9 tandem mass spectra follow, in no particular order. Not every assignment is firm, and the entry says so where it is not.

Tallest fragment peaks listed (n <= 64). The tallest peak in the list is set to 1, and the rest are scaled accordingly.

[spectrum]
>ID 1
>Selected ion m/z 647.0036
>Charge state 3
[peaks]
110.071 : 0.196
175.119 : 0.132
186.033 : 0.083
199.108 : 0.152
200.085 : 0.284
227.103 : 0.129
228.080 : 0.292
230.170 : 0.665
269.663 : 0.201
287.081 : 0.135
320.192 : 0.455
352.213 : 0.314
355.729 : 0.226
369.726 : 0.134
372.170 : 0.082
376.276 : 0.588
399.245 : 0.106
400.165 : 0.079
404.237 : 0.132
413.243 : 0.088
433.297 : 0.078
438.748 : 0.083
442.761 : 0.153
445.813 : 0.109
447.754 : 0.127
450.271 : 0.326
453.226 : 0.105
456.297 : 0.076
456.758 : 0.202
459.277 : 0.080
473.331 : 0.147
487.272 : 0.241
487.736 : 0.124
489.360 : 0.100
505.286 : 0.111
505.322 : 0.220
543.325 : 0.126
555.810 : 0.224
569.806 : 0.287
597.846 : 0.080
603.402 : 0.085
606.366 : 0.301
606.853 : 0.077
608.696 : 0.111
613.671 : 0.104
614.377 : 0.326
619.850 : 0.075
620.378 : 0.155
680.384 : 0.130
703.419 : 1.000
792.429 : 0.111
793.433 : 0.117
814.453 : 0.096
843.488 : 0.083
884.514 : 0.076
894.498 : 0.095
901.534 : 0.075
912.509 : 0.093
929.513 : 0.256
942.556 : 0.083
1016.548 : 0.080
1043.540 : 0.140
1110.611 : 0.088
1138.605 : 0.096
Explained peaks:
376.276 → y1
505.322 → y2
606.366 → y3
703.419 → y4
352.213 → y4^2
929.513 → y6
1016.548 → y7
814.453 → y5-18
320.192 → b4-98^2
369.726 → b5-98^2
413.243 → b6-98^2
453.226 → b6-18^2
912.509 → b7-98
456.758 → b7-98^2
505.286 → b8-98^2
1138.605 → b9-98
569.806 → b9-98^2
230.170 → whole tag
Proposed peptide: (tmt)-RSPS(ph)VSSPEPTEK(tmt) (prob. 80%); (tmt)-RS(ph)PSVSSPEPTEK(tmt) (prob. 15%)
Measured neutral mass: 1937.989 Da

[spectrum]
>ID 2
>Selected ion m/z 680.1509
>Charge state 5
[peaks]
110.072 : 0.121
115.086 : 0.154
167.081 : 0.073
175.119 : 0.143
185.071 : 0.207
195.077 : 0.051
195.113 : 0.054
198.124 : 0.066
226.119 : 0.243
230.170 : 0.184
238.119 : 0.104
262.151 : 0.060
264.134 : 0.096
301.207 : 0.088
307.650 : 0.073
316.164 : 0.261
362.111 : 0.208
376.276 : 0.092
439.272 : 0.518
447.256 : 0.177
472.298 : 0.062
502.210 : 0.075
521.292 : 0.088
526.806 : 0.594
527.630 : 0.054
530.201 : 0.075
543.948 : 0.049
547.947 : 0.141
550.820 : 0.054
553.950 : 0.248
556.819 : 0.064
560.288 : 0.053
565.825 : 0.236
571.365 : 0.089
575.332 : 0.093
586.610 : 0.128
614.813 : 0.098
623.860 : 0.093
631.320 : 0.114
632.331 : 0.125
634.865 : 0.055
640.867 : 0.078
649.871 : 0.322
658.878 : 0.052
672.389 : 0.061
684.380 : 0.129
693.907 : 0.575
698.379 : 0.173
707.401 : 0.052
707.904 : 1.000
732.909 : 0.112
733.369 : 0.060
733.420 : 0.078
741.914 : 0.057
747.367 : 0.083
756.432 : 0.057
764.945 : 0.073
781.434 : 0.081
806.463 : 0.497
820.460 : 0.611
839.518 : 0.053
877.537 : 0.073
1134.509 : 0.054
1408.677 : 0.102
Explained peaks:
175.119 → y1
877.537 → y8
439.272 → y8^2
614.813 → y11^2
586.610 → y16^3
301.207 → b1
526.806 → b9^2
575.332 → b10^2
623.860 → b11^2
672.389 → b12^2
707.904 → b13^2
756.432 → b14^2
820.460 → b15^2
565.825 → y11-98^2
649.871 → y13-98^2
733.369 → y14-98^2
195.113 → int(PP)
198.124 → int(PQ-28)
226.119 → int(PQ)
362.111 → int(PPS(ph))
530.201 → int(PPS(ph)PA)
230.170 → whole tag
Proposed peptide: (tmt)-AATATRPPGPPPAPQPPS(ph)PAPSS(ph)PPRPALAR (prob. 80%); (tmt)-AATATRPPGPPPAPQPPS(ph)PAPS(ph)SPPRPALAR (prob. 5%)
Measured neutral mass: 3395.718 Da

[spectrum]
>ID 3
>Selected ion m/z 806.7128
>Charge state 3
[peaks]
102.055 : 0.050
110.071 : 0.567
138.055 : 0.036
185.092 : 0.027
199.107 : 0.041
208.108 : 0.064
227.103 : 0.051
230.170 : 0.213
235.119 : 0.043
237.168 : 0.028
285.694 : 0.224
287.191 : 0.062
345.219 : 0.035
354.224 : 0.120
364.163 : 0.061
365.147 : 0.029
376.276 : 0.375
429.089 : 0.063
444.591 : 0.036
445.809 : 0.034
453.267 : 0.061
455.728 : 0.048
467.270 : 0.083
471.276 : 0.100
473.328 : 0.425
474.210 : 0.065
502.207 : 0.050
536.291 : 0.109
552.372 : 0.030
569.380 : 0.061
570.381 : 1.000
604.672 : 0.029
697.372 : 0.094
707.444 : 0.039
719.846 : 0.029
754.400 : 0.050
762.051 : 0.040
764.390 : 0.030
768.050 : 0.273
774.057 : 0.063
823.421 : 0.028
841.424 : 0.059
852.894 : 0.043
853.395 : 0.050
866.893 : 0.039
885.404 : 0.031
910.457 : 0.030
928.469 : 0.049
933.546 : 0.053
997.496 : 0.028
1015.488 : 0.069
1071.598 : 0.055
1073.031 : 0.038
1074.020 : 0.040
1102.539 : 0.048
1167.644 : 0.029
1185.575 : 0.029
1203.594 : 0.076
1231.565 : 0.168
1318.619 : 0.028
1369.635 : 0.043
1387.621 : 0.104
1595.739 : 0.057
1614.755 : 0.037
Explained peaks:
376.276 → y1
473.328 → y2
237.168 → y2^2
570.381 → y3
285.694 → y3^2
707.444 → y4
354.224 → y4^2
467.270 → y6^2
287.191 → b1
471.276 → b3
697.372 → b5
754.400 → b6
841.424 → b7
1015.488 → b9
1231.565 → b11
552.372 → y3-18
453.267 → b3-18
823.421 → b7-18
1387.621 → b13-98
774.057 → parent-98^3
185.092 → int(PS)
199.107 → int(PE-28)
227.103 → int(PE)
235.119 → int(HP)
364.163 → int(PEH)
102.055 → imm(E)
110.071 → imm(H)
230.170 → whole tag
Proposed peptide: (tmt)-GPSPEGSSSSESS(ph)PEHPPK(tmt) (prob. 85%); (tmt)-GPSPEGSSSSES(ph)SPEHPPK(tmt) (prob. 15%)
Elemental formula: C93[13C]8H159N24[15N]2O40P
Cleavages seen: 12 of 18
Measured neutral mass: 2417.117 Da
Order taken from the database: P2-S3, P4-E5, S10-E11, S12-S13, P14-E15

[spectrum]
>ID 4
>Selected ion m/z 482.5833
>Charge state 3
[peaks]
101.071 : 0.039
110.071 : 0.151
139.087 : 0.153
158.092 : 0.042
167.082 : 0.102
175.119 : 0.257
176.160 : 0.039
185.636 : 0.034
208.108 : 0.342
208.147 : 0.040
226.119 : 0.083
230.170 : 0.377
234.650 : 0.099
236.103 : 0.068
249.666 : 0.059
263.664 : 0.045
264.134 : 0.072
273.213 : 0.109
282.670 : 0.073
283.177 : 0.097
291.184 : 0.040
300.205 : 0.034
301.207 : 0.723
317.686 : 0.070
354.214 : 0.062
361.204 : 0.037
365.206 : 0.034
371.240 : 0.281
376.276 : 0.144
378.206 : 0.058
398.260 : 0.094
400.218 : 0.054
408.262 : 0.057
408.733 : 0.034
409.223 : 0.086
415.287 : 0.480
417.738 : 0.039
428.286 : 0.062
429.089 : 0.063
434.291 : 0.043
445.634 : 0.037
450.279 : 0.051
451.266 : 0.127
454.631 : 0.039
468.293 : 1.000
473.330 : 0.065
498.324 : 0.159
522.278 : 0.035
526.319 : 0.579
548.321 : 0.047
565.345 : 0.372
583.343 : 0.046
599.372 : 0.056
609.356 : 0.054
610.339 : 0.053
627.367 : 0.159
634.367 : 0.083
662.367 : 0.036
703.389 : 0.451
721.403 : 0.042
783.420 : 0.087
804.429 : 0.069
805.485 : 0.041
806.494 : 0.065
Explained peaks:
175.119 → y1
371.240 → y3
468.293 → y4
234.650 → y4^2
565.345 → y5
283.177 → y5^2
301.207 → b1
398.260 → b2
526.319 → b3
627.367 → b4
158.092 → y1-17
354.214 → y3-17
450.279 → y4-18
451.266 → y4-17
548.321 → y5-17
634.367 → y6-98
317.686 → y6-98^2
721.403 → y7-98
361.204 → y7-98^2
609.356 → b4-18
610.339 → b4-17
783.420 → b6-98
273.213 → a1
498.324 → a3
599.372 → a4
226.119 → int(PQ)
101.071 → imm(Q)
230.170 → whole tag
Proposed peptide: (tmt)-APQTSS(ph)PPPVR (prob. 98%)
Elemental formula: C57[13C]4H102N16[15N]O21P
Cleavages seen: 8 of 10
Measured neutral mass: 1444.728 Da
Order taken from the database: S5-S6, P9-V10

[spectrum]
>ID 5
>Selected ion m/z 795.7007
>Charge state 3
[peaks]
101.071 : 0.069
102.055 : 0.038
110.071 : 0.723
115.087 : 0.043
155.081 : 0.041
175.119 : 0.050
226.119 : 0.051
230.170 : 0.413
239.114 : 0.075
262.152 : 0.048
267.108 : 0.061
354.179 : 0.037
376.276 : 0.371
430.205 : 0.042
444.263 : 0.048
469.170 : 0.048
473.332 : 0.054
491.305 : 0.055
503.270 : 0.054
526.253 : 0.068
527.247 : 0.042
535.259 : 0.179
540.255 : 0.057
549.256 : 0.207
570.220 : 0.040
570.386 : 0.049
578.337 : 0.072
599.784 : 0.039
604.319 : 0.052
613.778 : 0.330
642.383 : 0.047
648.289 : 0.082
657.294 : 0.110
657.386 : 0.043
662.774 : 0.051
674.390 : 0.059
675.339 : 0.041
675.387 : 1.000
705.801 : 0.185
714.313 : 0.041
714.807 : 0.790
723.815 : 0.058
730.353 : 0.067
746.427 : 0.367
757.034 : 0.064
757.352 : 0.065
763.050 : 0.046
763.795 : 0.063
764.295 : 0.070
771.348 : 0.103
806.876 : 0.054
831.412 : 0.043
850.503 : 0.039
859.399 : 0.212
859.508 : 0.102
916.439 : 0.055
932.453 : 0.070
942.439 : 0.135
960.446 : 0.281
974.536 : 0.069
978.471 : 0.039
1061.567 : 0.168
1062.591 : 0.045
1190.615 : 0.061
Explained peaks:
376.276 → y1
491.305 → y2
578.337 → y3
675.387 → y4
746.427 → y5
859.508 → y6
974.536 → y7
1061.567 → y8
1190.615 → y9
503.270 → b3
604.319 → b4
662.774 → b10^2
763.795 → b12^2
657.386 → y4-18
730.353 → b6-98
859.399 → b7-98
960.446 → b8-98
549.256 → b9-98^2
613.778 → b10-98^2
657.294 → b11-98^2
714.807 → b12-98^2
771.348 → b13-98^2
806.876 → b14-98^2
763.050 → parent-98^3
239.114 → int(TH)
267.108 → int(HE)
469.170 → int(HESD)
102.055 → imm(E)
110.071 → imm(H)
230.170 → whole tag
764.295 → b12^2 13C
Proposed peptide: (tmt)-GSETGS(ph)ETHESDLAPSDK(tmt) (prob. 90%)
Elemental formula: C89[13C]8H156N23[15N]2O42P
Cleavages seen: 11 of 17
Measured neutral mass: 2384.080 Da
Order taken from the database: G1-E3, G5-H9

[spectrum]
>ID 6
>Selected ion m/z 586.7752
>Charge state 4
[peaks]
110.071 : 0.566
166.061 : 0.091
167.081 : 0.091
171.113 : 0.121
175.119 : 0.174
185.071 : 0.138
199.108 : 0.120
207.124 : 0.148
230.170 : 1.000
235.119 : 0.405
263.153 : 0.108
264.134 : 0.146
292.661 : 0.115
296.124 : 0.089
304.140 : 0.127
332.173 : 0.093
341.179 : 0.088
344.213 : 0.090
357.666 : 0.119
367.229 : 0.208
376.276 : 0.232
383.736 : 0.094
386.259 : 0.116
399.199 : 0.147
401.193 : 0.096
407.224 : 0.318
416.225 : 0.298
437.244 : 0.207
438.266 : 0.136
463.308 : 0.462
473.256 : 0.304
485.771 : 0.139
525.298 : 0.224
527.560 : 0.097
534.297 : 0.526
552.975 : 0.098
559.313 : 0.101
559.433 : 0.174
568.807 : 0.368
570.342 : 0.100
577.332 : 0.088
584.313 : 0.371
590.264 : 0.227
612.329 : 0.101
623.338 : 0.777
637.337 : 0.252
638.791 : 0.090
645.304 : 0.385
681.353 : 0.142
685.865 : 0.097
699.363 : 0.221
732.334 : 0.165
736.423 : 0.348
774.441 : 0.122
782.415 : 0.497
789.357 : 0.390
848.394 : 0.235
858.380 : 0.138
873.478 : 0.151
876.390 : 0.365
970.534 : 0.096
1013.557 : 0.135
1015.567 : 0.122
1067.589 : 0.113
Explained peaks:
376.276 → y1
463.308 → y2
623.338 → y3
736.423 → y4
873.478 → y5
437.244 → y5^2
970.534 → y6
485.771 → y6^2
1067.589 → y7
534.297 → y7^2
344.213 → b2
473.256 → b3
645.304 → b5
732.334 → b6
789.357 → b7
876.390 → b8
568.807 → y8-98^2
637.337 → y9-98^2
685.865 → y10-98^2
858.380 → b8-18
590.264 → b11-98^2
638.791 → b12-98^2
848.394 → a8
207.124 → int(PH-28)
235.119 → int(PH)
332.173 → int(PPH)
110.071 → imm(H)
230.170 → whole tag
Proposed peptide: (tmt)-GGEDGSGSPHS(ph)PPHLC(cam)SK(tmt) (prob. 99%)
Elemental formula: C89[13C]8H153N26[15N]2O35PS
Cleavages seen: 13 of 17
Measured neutral mass: 2343.072 Da
Order taken from the database: G1-G2, D4-G5, P9-S11

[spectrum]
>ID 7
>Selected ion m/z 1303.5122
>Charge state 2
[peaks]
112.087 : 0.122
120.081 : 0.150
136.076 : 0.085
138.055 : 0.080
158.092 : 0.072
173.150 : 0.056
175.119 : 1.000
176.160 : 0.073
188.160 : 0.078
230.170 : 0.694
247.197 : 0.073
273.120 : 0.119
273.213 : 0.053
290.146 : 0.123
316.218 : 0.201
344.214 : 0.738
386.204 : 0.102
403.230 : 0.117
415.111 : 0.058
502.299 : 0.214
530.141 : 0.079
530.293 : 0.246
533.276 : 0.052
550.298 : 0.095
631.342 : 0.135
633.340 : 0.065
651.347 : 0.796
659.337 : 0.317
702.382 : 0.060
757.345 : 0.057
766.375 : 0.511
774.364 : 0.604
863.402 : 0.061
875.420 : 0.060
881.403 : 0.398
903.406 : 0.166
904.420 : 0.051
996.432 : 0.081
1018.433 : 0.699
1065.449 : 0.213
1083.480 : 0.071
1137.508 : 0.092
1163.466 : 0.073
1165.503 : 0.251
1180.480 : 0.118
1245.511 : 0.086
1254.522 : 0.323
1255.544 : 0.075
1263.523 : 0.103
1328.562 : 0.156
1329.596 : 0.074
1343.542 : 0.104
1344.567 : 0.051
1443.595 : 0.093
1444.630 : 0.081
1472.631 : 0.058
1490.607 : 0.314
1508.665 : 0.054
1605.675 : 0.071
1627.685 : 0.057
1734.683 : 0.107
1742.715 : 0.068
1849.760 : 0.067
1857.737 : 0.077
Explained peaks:
175.119 → y1
290.146 → y2
403.230 → y3
550.298 → y4
651.347 → y5
766.375 → y6
881.403 → y7
996.432 → y8
344.214 → b1
530.293 → b2
659.337 → b3
774.364 → b4
903.406 → b5
1018.433 → b6
1165.503 → b7
1328.562 → b8
1443.595 → b9
158.092 → y1-17
273.120 → y2-17
386.204 → y3-17
533.276 → y4-17
633.340 → y5-18
1065.449 → y9-98
1180.480 → y10-98
1343.542 → y11-98
1490.607 → y12-98
1734.683 → y14-98
316.218 → a1
502.299 → a2
631.342 → a3
1137.508 → a7
1254.522 → parent-98^2
112.087 → imm(R-17)
120.081 → imm(F)
136.076 → imm(Y)
230.170 → whole tag
Proposed peptide: (tmt)-NWEDEDFYDS(ph)DDDTFLDR (prob. 99%)
Elemental formula: C107[13C]4H150N24[15N]O46P
Cleavages seen: 17 of 17
Measured neutral mass: 2605.010 Da
Order taken from the database: none

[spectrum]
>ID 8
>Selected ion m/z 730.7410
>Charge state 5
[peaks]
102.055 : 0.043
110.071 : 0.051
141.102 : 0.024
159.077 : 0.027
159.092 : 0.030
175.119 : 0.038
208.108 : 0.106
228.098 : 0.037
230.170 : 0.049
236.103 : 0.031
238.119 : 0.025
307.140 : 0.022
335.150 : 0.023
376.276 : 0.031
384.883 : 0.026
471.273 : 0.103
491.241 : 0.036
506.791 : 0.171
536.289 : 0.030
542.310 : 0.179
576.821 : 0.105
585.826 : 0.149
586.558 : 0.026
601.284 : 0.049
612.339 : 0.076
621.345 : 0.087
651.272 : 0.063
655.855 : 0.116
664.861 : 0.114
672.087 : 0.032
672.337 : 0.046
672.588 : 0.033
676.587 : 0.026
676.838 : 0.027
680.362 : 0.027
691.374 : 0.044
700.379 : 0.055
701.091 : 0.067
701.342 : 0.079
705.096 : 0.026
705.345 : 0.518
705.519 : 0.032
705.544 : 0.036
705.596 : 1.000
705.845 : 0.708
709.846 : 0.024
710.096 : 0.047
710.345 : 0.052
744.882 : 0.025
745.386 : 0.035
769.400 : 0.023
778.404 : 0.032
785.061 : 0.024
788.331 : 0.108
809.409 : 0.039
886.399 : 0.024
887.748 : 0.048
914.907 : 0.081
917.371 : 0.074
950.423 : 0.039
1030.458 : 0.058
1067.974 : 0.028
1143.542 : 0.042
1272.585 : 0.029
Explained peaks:
175.119 → y1
335.150 → y2
491.241 → y4
651.272 → y5
788.331 → y6
917.371 → y7
1030.458 → y8
1143.542 → y9
1272.585 → y10
886.399 → y16^2
914.907 → y17^2
950.423 → y18^2
471.273 → b8^2
506.791 → b9^2
542.310 → b10^2
585.826 → b11^2
621.345 → b12^2
664.861 → b13^2
700.379 → b14^2
576.821 → b11-18^2
612.339 → b12-18^2
655.855 → b13-18^2
691.374 → b14-18^2
778.404 → b16-98^2
102.055 → imm(E)
110.071 → imm(H)
230.170 → whole tag
Proposed peptide: (tmt)-RPAASSAAAASASASS(ph)PAGGGGEAQELLEHC(cam)GVC(cam)R (prob. 65%); (tmt)-RPAASSAAAASASAS(ph)SPAGGGGEAQELLEHC(cam)GVC(cam)R (prob. 15%); (tmt)-RPAASSAAAASAS(ph)ASSPAGGGGEAQELLEHC(cam)GVC(cam)R (prob. 10%); (tmt)-RPAASSAAAAS(ph)ASASSPAGGGGEAQELLEHC(cam)GVC(cam)R (prob. 5%)
Measured neutral mass: 3648.669 Da

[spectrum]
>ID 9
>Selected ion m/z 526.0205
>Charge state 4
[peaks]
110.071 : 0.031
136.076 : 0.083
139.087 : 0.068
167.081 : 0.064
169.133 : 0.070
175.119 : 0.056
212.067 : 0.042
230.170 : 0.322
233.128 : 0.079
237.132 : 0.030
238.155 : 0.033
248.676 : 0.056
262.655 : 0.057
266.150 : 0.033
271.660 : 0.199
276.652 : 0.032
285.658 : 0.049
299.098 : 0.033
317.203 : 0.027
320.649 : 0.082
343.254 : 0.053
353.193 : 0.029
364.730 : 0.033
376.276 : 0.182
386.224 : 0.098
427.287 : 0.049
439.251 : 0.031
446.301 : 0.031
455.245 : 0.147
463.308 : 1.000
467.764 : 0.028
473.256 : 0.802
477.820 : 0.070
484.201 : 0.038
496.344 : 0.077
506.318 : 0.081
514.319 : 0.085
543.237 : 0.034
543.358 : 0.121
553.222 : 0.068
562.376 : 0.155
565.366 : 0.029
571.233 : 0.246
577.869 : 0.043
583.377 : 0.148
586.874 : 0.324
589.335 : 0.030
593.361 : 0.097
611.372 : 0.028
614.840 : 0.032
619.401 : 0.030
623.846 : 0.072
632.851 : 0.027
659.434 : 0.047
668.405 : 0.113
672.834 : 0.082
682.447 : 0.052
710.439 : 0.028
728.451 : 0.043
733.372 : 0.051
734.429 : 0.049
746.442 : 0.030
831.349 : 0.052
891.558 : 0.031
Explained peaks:
376.276 → y1
463.308 → y2
562.376 → y3
659.434 → y4
317.203 → b1
484.201 → b2
571.233 → b3
831.349 → b5
728.451 → y5-98
364.730 → y5-98^2
543.358 → y6-98^2
586.874 → y7-98^2
668.405 → y8-98^2
386.224 → b2-98
473.256 → b3-98
553.222 → b3-18
733.372 → b5-98
589.335 → b7-98^2
672.834 → b8-98^2
543.237 → a3
136.076 → imm(Y)
230.170 → whole tag
Proposed peptide: (tmt)-SS(ph)SPYSK(tmt)S(ph)PVSK(tmt) (prob. 75%); (tmt)-S(ph)SSPYSK(tmt)S(ph)PVSK(tmt) (prob. 20%)
Measured neutral mass: 2100.053 Da

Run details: The sample originates from Rattus norvegicus. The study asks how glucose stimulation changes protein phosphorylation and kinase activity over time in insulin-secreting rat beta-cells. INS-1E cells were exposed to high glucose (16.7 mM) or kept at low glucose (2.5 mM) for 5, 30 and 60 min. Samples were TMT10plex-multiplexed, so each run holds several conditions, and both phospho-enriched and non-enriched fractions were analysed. For digestion, trypsin was used. The peptides were measured on LTQ Orbitrap Elite.